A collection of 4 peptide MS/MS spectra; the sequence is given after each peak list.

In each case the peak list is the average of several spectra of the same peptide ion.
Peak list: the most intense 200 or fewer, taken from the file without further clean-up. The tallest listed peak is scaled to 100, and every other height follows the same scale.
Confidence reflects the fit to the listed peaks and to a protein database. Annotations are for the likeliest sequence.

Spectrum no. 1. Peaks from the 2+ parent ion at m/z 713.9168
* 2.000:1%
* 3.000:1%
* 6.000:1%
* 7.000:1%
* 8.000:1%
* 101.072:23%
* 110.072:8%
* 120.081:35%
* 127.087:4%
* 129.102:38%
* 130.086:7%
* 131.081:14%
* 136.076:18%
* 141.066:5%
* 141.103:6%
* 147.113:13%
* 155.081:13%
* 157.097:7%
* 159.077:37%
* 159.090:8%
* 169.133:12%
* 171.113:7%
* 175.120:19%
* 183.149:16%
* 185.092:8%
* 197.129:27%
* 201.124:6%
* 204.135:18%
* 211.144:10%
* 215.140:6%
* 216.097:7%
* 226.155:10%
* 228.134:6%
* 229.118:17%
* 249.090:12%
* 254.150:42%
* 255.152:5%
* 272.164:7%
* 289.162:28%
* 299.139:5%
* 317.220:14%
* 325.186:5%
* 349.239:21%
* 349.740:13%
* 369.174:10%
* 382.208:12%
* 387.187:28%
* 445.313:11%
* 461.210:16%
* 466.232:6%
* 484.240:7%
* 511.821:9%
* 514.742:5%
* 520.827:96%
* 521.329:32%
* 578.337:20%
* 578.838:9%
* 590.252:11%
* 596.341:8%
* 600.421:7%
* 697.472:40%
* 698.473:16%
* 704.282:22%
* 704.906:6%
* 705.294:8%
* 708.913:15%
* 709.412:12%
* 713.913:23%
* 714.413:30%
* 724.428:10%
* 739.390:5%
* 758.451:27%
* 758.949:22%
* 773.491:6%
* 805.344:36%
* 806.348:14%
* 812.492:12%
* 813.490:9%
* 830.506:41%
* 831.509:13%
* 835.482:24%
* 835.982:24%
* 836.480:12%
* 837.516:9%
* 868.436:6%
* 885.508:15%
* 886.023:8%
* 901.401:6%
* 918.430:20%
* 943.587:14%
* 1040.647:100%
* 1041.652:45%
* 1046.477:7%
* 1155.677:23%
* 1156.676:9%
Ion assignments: 1040.647 [y10]; 520.827 [y10^2+]; 1041.652 [y10 13C]; 254.150 [b3-H2O]; 830.506 [y8]; 129.102 [y1-H2O]; 159.077 [b2]; 521.329 [y10^2+ 13C]; 714.413 [precursor^2+ 13C]; 387.187 [b4]; 197.129 [internal TL-H2O]; 1155.677 [y11]; 713.913 [precursor^2+]; 578.337 [y11^2+]; 204.135 [y2]; 229.118 [internal LD]; 183.149 [internal PL-CO]; 943.587 [y9]; 317.220 [y3]; 131.081 [a2]; 147.113 [y1]; 831.509 [y8 13C]; 812.492 [y8-H2O]; 445.313 [y4]; 369.174 [b4-H2O]; 211.144 [internal PL]; 813.490 [y8-H2O 13C]; 511.821 [y10-H2O^2+]; 1156.676 [y11 13C]; 578.838 [y11^2+ 13C]; 596.341 [internal PLGTNI]; 216.097 [internal TN]; 272.164 [b3]; 484.240 [b5]; 130.086 [y1-NH3]; 171.113 [internal LG]; 215.140 [internal TL]; 228.134 [internal NI]; 773.491 [y7]; 201.124 [internal LD-CO]; 704.906 [precursor-H2O^2+]; 466.232 [b5-H2O]; 255.152 [b3-H2O 13C]; 141.066 [b2-H2O]
ID: GTLDPLGTNIKLGK, 0.99
Molecular formula: C63H111N17O20
Share of listed intensity explained: 57%
Species: Escherichia coli

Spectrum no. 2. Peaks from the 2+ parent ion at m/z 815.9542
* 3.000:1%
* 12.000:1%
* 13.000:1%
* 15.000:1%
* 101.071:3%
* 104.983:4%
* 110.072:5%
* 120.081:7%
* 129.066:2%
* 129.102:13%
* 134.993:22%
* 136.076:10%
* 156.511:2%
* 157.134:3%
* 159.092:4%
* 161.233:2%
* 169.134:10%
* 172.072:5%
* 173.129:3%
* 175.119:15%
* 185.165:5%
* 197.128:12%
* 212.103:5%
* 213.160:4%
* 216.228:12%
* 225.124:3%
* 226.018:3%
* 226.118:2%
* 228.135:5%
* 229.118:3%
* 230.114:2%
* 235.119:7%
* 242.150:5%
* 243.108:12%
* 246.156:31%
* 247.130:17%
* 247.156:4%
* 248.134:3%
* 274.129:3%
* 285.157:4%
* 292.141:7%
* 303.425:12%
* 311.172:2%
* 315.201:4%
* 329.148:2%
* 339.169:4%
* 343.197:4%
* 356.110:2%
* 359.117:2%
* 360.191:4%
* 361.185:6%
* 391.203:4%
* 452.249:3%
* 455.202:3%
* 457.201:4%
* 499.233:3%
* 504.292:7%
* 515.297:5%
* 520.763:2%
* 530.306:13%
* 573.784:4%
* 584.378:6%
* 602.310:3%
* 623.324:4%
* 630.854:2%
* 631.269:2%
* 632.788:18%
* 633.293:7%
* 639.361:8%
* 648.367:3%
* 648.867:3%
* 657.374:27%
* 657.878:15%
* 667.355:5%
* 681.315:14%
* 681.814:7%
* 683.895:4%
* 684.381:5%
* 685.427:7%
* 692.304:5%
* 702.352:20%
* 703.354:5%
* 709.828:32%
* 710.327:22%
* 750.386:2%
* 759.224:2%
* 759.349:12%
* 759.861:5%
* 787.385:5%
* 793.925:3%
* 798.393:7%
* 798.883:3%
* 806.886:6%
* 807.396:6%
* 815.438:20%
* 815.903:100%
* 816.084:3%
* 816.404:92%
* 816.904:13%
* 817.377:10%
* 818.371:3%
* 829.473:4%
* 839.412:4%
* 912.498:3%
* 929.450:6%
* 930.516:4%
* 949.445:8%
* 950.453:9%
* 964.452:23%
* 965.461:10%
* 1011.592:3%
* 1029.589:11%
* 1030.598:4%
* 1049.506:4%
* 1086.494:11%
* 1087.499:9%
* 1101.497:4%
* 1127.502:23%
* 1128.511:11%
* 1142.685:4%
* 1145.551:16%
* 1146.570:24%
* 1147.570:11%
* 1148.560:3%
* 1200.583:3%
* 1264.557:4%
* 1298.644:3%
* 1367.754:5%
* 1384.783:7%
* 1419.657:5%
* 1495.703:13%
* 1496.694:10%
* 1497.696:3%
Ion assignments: 657.374 [b14^2+]; 247.130 [y2]; 657.878 [b14^2+ 13C]; 1029.589 [b11]; 1384.783 [b15]; 685.427 [b7]; 929.450 [y10-NH3]; 584.378 [b6]; 212.103 [b3-H2O]; 1367.754 [b15-NH3]; 515.297 [b11^2+]; 343.197 [b4]; 1030.598 [b11 13C]; 683.895 [b15-H2O^2+]; 1142.685 [b12]; 315.201 [a4]; 930.516 [b10]; 829.473 [b9]; 648.867 [b14-NH3^2+]; 648.367 [b14-H2O^2+]; 1011.592 [b11-H2O]; 248.134 [y2 13C]; 912.498 [b10-H2O]; 602.310 [y6]; 229.118 [y2-H2O]; 230.114 [b3]
ID: GTALKLTGSTVLNGAID, 0.99
Molecular formula: C70H123N19O25
Share of listed intensity explained: 14%
Species: Escherichia coli

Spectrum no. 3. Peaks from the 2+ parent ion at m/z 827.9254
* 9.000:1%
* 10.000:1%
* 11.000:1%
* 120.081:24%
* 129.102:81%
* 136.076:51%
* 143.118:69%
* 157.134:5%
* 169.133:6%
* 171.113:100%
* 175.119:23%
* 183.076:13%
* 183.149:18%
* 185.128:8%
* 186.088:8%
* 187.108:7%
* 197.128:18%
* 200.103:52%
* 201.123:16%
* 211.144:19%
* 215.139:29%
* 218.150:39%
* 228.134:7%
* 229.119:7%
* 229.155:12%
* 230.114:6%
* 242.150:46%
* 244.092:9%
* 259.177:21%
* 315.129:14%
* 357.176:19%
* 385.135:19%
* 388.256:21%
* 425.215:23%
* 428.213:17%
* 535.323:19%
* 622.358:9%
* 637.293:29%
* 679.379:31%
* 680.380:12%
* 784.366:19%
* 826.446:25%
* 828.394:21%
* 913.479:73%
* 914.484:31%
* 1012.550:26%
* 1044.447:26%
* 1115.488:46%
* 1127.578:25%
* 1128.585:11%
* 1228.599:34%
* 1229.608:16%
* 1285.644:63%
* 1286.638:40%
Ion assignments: 171.113 [b2]; 913.479 [y9]; 143.118 [a2]; 1285.644 [y13]; 200.103 [internal AQ]; 242.150 [b3]; 1286.638 [y13 13C]; 218.150 [y2]; 914.484 [y9 13C]; 679.379 [y7]; 1012.550 [y10]; 1127.578 [y11]; 120.081 [imm. F]; 388.256 [y4]; 535.323 [y5]; 201.123 [y2-NH3]; 680.380 [y7 13C]; 1128.585 [y11 13C]; 622.358 [y6]; 185.128 [internal LA]; 186.088 [internal QG]; 187.108 [internal VS]; 157.134 [internal LA-CO]
ID: GLAQGTDVSFGSFGLKA, 0.99
Molecular formula: C74H115N19O24
Share of listed intensity explained: 54%
Species: Escherichia coli

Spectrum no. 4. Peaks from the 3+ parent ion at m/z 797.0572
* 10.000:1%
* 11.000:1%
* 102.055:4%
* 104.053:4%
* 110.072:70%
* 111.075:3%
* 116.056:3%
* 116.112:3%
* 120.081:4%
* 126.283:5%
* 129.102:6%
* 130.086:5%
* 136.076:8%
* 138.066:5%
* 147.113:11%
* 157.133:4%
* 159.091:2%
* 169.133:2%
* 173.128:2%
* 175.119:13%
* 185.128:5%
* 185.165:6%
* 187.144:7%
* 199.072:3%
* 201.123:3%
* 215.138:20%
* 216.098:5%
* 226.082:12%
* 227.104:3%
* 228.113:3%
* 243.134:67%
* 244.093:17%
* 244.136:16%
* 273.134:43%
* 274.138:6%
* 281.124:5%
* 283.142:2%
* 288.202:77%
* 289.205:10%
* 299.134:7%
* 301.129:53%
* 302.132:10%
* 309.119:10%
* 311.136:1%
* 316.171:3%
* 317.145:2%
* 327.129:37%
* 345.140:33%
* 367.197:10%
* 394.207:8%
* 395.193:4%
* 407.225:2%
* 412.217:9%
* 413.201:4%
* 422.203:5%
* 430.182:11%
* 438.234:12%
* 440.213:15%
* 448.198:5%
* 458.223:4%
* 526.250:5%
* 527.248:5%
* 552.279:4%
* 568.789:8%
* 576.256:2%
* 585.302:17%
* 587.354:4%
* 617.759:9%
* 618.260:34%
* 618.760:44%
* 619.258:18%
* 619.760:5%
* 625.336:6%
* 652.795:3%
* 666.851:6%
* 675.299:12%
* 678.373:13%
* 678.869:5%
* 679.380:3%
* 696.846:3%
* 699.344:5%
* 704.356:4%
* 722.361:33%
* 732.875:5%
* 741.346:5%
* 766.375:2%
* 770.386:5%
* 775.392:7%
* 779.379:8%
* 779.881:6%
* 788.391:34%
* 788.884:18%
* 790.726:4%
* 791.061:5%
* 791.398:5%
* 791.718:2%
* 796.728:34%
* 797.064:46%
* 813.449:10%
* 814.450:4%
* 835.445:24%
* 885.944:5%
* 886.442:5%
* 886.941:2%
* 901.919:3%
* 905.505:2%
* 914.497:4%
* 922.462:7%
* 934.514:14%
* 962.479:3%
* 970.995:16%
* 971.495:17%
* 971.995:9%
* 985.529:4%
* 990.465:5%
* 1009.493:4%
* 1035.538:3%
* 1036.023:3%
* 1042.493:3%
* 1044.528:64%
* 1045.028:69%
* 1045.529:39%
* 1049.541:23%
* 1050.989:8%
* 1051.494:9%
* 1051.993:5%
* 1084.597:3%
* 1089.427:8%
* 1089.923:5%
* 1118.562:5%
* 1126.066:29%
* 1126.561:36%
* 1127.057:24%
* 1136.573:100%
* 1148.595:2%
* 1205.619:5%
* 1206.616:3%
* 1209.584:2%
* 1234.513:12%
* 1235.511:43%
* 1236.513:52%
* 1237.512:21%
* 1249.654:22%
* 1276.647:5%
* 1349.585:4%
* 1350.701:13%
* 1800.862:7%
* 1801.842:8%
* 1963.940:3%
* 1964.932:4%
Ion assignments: 288.202 [y2]; 110.072 [imm. H]; 301.129 [b2]; 797.064 [precursor^3+]; 273.134 [a2]; 175.119 [y1]; 678.373 [y12^2+]; 430.182 [b3-H2O]; 813.449 [y7]; 302.132 [b2 13C]; 289.205 [y2 13C]; 136.076 [imm. Y]; 274.138 [a2 13C]; 526.250 [internal PEIAD]; 678.869 [y12^2+ 13C]; 448.198 [b3]; 587.354 [y5]; 102.055 [imm. E]; 814.450 [y7 13C]; 985.529 [y9]; 914.497 [y8]; 120.081 [imm. F]; 1084.597 [y10]; 679.380 [y12^2+ 13C2]; 111.075 [imm. H 13C]; 901.919 [b15^2+]; 1036.023 [y18-H2O^2+]; 1042.493 [b18-H2O^2+]; 962.479 [y17-H2O^2+]; 159.091 [imm. W]; 407.225 [y7^2+]
ID: HYFGIN(+0.98)WDRDVATPEIADIR, 0.99
Molecular formula: C108H157N29O33
Share of listed intensity explained: 23%

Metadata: Sample organism: Escherichia coli. The data were collected using HCD fragmentation.